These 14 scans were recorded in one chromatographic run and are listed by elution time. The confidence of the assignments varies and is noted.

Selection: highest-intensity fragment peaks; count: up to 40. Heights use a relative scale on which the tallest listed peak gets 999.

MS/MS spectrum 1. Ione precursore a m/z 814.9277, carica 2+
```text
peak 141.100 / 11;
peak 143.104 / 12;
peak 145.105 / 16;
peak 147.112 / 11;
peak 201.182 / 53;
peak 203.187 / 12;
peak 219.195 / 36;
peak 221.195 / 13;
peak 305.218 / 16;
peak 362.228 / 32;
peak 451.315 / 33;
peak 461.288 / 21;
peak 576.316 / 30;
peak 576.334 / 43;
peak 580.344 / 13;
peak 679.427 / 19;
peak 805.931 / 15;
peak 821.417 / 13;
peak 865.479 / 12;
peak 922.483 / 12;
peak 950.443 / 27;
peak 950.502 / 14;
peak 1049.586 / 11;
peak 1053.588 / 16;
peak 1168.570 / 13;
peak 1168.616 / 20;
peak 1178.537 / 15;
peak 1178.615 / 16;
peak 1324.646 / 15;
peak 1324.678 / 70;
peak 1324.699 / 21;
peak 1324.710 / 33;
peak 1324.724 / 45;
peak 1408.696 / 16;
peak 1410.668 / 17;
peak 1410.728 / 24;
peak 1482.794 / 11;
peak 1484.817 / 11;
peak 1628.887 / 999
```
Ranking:
- (+304.21)-GVDTSGEVEK(+304.21)	90%
Explained intensity: 66% | Protein match: Tyrosinase copper-binding domain-containing protein (Ahy_B03g063277, A0A444ZWV1) | Position in protein: 272-281
Fragment annotation:
b1 362.228
y1 451.315
b3 576.334
y3 679.427
precursor-H2O++ 805.931
b6 821.417
y5 865.479
y7 1053.588
y8 1168.616
precursor 1628.887

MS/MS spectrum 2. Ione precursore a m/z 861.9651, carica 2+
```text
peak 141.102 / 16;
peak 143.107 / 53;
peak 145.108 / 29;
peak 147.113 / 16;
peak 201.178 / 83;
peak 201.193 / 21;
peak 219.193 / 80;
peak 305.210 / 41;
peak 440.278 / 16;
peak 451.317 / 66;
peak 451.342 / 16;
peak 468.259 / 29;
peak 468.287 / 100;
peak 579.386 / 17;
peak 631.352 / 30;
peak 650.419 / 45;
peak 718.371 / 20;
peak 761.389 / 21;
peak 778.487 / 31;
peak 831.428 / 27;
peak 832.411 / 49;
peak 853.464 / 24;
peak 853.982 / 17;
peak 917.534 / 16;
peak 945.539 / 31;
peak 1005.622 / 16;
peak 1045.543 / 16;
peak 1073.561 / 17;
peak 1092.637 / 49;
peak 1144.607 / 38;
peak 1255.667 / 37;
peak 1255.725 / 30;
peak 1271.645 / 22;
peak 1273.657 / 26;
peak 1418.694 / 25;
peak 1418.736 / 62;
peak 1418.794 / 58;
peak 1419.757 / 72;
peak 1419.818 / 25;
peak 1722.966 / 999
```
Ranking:
- (+304.21)-YYSNLQAQK(+304.21)	99%
Explained intensity: 65%
Fragment annotation:
a1 440.278
y1 451.317
b1 468.287
y2 579.386
b2 631.352
y3 650.419
b3 718.371
y4 778.487
b4 832.411
precursor-NH3++ 853.464
y6 1005.622
b6 1073.561
y7 1092.637
b7 1144.607
y8 1255.725
precursor 1722.966

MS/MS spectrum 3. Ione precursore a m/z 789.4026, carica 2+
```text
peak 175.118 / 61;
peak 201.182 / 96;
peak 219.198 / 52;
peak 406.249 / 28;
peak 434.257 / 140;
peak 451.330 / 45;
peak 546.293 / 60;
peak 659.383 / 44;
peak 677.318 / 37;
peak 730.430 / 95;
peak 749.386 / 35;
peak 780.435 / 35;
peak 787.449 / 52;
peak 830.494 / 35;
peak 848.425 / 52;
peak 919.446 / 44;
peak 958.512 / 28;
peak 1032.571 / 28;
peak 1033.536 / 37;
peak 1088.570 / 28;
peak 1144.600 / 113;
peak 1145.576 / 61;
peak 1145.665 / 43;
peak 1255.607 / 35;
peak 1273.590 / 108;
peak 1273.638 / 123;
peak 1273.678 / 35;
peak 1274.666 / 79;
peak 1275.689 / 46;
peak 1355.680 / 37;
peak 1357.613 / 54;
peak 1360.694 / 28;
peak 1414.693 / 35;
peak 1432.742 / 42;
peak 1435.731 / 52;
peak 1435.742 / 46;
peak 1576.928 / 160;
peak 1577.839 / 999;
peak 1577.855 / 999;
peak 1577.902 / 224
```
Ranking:
- (+304.21)-EGEEVALVQSGR	90%
Explained intensity: 38%
Fragment annotation:
y1 175.118
y8-H2O++ 406.249
b1 434.257
y5 546.293
y6 659.383
y7 730.430
precursor-H2O++ 780.435
b5 848.425
b7 1032.571
y11 1144.600
precursor 1577.839

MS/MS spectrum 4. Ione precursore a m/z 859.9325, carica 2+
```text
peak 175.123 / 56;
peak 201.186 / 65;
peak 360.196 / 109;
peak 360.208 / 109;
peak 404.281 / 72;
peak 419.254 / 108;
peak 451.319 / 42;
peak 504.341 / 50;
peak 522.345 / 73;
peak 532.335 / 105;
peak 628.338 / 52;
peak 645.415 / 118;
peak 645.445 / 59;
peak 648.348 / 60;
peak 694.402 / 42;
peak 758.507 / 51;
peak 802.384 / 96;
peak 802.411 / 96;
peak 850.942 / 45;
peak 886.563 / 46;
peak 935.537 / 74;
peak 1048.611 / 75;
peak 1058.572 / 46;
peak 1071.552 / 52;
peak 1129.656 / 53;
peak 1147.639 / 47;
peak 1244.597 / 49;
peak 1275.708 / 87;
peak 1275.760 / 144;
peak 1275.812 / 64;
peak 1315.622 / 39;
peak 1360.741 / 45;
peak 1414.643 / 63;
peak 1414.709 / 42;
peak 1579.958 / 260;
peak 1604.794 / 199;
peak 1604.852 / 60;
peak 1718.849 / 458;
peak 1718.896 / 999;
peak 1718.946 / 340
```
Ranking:
- (+304.21)-VEDLSNEPQVER	90%
Explained intensity: 28%
Fragment annotation:
b1 404.281
y5 628.338
b3 648.348
precursor-H2O++ 850.942
y9 1071.552
y11 1315.622
precursor 1718.896

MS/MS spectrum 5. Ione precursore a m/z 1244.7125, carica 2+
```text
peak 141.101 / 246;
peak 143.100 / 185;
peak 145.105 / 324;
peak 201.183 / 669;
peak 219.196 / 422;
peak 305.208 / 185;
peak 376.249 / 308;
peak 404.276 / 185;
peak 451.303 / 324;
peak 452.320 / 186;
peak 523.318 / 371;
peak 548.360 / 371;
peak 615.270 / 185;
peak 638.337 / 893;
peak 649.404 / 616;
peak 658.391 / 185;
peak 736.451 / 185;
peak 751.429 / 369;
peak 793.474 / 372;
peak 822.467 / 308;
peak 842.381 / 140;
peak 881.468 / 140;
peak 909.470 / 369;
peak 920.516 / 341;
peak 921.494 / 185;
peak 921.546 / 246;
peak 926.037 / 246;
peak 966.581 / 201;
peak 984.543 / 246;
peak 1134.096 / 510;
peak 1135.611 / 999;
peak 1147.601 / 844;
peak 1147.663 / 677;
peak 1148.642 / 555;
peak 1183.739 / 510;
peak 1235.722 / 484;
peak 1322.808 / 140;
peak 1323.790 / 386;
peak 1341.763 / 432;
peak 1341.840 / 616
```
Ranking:
- (+304.21)-AFDLASK(+304.21)PEGAGSPTK(+304.21)	98%
Explained intensity: 30% | Protein match: NAD(P)-binding domain-containing protein (Ahy_A04g019770, A0A445DGI7) | Position in protein: 798-813
Fragment annotation:
b1 376.249
b2 523.318
b3 638.337
y4 736.451
b4 751.429
y5 793.474
b5 822.467
b13++ 920.516
y7 921.546
y13++ 926.037
precursor-H2O++ 1235.722
b7-H2O 1323.790

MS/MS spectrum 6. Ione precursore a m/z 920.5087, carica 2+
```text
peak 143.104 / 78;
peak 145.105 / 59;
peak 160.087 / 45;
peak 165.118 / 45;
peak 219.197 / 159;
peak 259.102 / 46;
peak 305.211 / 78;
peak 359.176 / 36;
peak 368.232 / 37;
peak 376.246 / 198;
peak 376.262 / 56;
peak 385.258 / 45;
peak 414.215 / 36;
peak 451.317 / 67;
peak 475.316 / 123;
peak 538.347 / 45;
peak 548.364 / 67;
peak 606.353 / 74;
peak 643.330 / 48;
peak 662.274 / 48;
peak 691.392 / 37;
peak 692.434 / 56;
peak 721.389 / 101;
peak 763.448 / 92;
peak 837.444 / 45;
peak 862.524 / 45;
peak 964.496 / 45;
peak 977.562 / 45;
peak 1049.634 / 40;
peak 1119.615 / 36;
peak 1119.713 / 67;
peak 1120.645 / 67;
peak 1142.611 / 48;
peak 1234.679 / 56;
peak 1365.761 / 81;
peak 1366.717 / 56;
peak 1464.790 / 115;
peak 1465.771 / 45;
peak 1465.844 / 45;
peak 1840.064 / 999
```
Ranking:
- (+304.21)-AVMDAATIAGLHPLR	99%
Explained intensity: 29% | Protein match: Uncharacterized protein (Ahy_A07g037359, A0A445CIH8)
Fragment annotation:
intact tag 305.211
y3-NH3 368.232
b1 376.246
y3 385.258
b2 475.316
b3 606.353
b4 721.389
y7 763.448
b7 964.496
y9 977.562
y12 1234.679
y14 1464.790

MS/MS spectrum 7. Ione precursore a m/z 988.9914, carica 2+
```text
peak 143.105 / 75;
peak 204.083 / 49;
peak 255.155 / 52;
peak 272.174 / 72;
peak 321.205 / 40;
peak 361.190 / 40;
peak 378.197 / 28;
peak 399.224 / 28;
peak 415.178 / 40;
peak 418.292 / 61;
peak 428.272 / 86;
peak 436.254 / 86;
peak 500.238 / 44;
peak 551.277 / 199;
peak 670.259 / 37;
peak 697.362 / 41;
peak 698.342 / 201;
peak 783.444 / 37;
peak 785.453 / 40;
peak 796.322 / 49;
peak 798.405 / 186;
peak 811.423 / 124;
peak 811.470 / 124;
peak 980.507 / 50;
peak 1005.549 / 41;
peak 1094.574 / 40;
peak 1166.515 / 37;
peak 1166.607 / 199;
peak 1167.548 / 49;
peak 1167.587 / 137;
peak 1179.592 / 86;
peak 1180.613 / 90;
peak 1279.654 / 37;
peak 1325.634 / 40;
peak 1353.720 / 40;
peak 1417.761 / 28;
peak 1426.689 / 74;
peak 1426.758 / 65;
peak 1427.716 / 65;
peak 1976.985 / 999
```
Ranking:
- (+304.21)-MDFIPGVDGPSEGVPR	90%
Explained intensity: 52% | Protein match: UDP-glucuronate decarboxylase (Ahy_A03g016988, A0A445E4X9) | Position in protein: 225-240
Fragment annotation:
y2 272.174
b1 436.254
b2 551.277
b3 698.342
y8 798.405
b4 811.423
b8 1179.592
y13 1279.654
precursor 1976.985

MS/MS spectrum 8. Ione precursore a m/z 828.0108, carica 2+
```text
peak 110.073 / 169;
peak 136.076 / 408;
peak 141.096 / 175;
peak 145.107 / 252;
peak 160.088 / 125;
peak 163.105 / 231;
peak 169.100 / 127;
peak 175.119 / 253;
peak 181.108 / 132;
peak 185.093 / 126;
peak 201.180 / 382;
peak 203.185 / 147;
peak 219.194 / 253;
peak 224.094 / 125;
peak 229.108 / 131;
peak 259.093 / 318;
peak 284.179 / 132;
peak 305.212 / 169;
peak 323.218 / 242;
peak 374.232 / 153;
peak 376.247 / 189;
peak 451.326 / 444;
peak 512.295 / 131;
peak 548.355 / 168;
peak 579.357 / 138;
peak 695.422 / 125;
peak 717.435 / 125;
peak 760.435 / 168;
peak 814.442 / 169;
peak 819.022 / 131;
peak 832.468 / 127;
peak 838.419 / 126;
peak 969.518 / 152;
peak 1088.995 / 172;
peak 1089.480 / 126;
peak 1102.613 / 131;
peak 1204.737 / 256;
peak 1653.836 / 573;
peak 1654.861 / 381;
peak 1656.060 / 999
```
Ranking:
- (+304.21)-SLTATLSLIK(+304.21)	50%
- other	50%
Fragment annotation:
intact tag 305.212
y1 451.326
precursor-H2O++ 819.022
b9 1204.737

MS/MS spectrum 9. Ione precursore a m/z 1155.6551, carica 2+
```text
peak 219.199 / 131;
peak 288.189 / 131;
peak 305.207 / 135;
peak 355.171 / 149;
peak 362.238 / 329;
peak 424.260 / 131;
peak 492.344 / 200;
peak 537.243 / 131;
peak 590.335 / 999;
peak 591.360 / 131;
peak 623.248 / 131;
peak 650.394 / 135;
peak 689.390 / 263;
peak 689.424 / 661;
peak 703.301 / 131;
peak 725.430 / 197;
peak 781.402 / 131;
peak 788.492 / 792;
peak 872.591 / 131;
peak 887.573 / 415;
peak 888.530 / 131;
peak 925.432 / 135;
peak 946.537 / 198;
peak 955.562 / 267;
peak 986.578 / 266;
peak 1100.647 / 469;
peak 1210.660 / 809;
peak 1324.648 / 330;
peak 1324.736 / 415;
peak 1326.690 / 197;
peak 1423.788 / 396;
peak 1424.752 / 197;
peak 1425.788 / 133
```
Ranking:
- (+304.21)-GLDVVVVNPGTVMGPVISPR	90%
Explained intensity: 51% | Protein match: NAD-dependent epimerase/dehydratase domain-containing protein (Ahy_B07g087064, A0A444YB57) | Position in protein: 180-199
Fragment annotation:
b1 362.238
b3 590.335
y6-H2O 650.394
b4 689.424
y7 725.430
b5 788.492
b8 1100.647
y12 1210.660
y14 1423.788

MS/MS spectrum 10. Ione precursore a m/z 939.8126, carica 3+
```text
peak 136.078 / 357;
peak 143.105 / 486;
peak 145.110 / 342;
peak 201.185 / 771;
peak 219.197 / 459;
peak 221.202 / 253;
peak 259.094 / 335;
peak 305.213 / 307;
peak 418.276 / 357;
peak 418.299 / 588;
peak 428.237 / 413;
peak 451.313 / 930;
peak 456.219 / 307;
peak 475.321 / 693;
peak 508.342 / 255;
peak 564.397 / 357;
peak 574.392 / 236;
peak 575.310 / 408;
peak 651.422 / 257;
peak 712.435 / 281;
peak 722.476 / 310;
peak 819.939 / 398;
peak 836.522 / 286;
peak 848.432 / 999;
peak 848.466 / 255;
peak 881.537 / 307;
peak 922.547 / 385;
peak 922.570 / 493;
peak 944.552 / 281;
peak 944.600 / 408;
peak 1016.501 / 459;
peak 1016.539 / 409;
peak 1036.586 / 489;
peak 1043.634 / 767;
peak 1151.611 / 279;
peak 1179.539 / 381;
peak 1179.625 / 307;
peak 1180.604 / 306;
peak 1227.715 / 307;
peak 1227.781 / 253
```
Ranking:
- (+304.21)-GLGGSGDPAYPGGPFFNPLGFGK(+304.21)	90%
Explained intensity: 29% | Protein match: Chlorophyll a-b binding protein, chloroplastic (Ahy_A07g031002, A0A445C2K4) | Position in protein: 190-212
Fragment annotation:
imm(Y) 136.078
intact tag 305.213
y1 451.313
b2 475.321
y2 508.342
y4 712.435
b7 848.432
y6 922.570
b9 1016.539

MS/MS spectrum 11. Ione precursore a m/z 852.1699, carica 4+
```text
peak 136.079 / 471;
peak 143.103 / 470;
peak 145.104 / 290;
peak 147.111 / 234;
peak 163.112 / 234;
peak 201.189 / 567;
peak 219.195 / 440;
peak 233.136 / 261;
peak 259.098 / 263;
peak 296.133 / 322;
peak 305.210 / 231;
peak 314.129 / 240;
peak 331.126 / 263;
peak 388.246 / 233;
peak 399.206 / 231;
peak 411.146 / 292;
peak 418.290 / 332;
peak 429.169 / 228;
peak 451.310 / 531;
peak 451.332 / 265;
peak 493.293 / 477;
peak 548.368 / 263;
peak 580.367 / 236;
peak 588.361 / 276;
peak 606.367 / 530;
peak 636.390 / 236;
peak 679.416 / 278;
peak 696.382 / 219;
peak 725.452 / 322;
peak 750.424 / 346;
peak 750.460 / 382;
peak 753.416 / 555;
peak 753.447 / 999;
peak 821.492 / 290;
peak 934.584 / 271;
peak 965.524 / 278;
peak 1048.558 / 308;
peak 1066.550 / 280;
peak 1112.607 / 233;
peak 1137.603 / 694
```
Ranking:
- (+304.21)-TSIFPDTAYNSPEDSISQDVIAAVEK(+304.21)	90%
Explained intensity: 46%
Fragment annotation:
intact tag 305.210
SQD internal 331.126
y1 451.310
b2 493.293
y2 580.367
b3-H2O 588.361
b3 606.367
y3 679.416
y4 750.460
b4 753.447
y5 821.492
y6 934.584
b6 965.524
b7-H2O 1048.558
b7 1066.550
b8 1137.603

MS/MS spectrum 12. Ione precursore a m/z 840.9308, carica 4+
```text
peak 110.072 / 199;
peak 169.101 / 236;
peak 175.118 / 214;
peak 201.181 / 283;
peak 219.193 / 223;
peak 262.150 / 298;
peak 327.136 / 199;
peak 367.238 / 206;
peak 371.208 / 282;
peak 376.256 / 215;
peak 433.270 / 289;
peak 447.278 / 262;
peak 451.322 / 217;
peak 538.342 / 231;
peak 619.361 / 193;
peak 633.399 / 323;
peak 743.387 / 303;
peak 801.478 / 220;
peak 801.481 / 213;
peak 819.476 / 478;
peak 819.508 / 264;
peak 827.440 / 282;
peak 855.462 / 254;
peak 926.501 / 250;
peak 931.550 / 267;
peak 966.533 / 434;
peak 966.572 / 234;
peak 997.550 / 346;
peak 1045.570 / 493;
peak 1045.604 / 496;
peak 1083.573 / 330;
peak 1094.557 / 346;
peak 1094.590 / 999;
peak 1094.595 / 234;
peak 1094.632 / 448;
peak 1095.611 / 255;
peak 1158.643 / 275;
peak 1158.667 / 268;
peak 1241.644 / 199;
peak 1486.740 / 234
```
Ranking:
- (+304.21)-QSLINAGGIIEQSFLPGPFSVEM(+15.99)SSK(+304.21)	90%
Explained intensity: 20% | Protein match: Lipoxygenase (Ahy_A09g045487, A0A445BMH5) | Position in protein: 573-598
Fragment annotation:
b1 433.270
y1 451.322
y2 538.342
b3 633.399
y11++ 743.387
b6 931.550
b8 1045.604
b9 1158.667

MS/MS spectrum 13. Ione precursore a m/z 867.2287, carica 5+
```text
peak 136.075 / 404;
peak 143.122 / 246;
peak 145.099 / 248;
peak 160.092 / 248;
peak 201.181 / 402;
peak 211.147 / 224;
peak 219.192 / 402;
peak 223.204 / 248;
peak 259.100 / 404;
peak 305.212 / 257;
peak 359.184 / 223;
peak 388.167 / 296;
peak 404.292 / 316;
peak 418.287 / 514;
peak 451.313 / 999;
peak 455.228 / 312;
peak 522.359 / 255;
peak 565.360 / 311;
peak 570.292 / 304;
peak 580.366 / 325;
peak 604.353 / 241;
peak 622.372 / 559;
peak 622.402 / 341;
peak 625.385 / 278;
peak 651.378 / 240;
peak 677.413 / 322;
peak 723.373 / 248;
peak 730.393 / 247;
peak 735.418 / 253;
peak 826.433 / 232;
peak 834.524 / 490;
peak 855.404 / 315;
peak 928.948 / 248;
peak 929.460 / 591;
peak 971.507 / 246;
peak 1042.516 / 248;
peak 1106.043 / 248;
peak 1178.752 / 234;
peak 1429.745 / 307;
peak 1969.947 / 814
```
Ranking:
- (+304.21)-SFDNLNNWREEFLIQASPSDPENFPFVVIGNK(+304.21)	90%
Explained intensity: 29%
Fragment annotation:
y1 451.313
y2 565.360
y3 622.372
y5 834.524
b11++ 855.404
b12++ 928.948
b15++ 1106.043
b13 1969.947

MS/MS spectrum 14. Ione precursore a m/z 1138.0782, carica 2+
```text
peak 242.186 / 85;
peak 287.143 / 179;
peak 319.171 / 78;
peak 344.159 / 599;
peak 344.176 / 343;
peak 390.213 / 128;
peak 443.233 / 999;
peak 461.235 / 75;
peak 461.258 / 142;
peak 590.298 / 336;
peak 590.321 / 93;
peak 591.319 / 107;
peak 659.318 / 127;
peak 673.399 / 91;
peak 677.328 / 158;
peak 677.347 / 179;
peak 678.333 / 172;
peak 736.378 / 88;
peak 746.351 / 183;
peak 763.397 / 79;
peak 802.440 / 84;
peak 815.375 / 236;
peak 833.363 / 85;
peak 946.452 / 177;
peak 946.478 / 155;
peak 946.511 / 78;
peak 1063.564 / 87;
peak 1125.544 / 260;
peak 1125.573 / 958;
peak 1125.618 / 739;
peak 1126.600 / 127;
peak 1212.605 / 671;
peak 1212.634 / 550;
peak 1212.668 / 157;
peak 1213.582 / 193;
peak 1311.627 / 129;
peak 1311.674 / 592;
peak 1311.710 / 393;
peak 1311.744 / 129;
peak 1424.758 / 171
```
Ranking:
- (+42.01)-MLGVFSSSIVSPPEELVAAGSR	99%
Explained intensity: 54%
Fragment annotation:
b2 287.143
y3 319.171
b3 344.159
y4 390.213
b4 443.233
b5 590.298
b6-H2O 659.318
y7 673.399
b6 677.328
b7-H2O 746.351
y8 802.440
b9-H2O 946.478
b10 1063.564
y11 1125.573
y12 1212.634
y13 1311.674
y14 1424.758

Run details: Material from Arachis hypogaea was analysed. Recorded for this sample: run type: fraction series; material: shell; extract: high-pH reversed-phase peptide fraction; itraq channels: mixed treatment conditions. Proteins were cut into peptides with trypsin. Run on TripleTOF 5600.